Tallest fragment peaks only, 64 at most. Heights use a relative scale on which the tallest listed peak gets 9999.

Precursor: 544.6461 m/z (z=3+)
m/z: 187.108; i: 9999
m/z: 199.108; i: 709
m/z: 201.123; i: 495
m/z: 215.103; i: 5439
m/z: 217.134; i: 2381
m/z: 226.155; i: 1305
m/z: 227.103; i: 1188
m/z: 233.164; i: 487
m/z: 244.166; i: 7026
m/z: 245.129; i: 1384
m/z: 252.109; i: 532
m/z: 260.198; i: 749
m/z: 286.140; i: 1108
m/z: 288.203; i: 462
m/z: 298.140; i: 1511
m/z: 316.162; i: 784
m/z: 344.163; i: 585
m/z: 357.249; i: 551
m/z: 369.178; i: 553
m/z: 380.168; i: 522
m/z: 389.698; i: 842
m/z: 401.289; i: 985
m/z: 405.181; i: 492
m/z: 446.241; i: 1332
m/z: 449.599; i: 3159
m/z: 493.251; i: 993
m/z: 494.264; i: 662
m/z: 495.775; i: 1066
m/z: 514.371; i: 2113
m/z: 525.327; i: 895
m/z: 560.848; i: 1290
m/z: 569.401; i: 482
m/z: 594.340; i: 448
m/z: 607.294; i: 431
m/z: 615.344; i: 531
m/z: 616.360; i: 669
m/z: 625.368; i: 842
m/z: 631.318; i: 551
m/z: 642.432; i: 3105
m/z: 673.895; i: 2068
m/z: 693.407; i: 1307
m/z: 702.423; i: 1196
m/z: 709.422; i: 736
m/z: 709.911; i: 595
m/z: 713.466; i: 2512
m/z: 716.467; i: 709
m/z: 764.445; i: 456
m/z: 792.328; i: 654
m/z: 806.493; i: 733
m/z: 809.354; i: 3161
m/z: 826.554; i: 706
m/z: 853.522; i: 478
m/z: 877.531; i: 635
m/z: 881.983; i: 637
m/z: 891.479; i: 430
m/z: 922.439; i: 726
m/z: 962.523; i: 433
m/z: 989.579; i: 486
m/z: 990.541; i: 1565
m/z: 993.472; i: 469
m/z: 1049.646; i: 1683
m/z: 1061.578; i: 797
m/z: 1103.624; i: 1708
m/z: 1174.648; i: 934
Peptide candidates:
- DVAPQ[Deamidated]APVHFLVIPK, 0.99
PTMs: deamidation on Q5
Elemental formula: C78H122N18O20
Monoisotopic mass: 1630.9083 Da
Intensity explained: 50%
Measured neutral mass: 1630.916 Da
Fragment ions: a2 = 187.11 | b2 = 215.10 | y2-H2O = 226.16 | y2 = 244.17 | b3 = 286.14 | int. APQ[Deamidated] = 298.14 | y3 = 357.25 | int. APQ[Deamidated]A = 369.18 | y12^3 = 449.60 | int. PQ[Deamidated]APV = 494.26 | y9^2 = 525.33 | y10^2 = 560.85 | y5 = 569.40 | int. PVHFL = 594.34 | y11^2 = 625.37 | int. PQ[Deamidated]APVH = 631.32 | y12^2 = 673.90 | int. PVHFLV = 693.41 | y6 = 716.47 | y7 = 853.52 | y9 = 1049.65

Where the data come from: Derived from Homo sapiens. Experimental condition: run type: fraction series; material: cell lysate tryptic digest; method: 2D SCX-RP UHPLC-MS/MS, long gradients; fraction: SCX 100 mM salt step. Proteins were digested with trypsin. For these spectra the fragmentation method was HCD.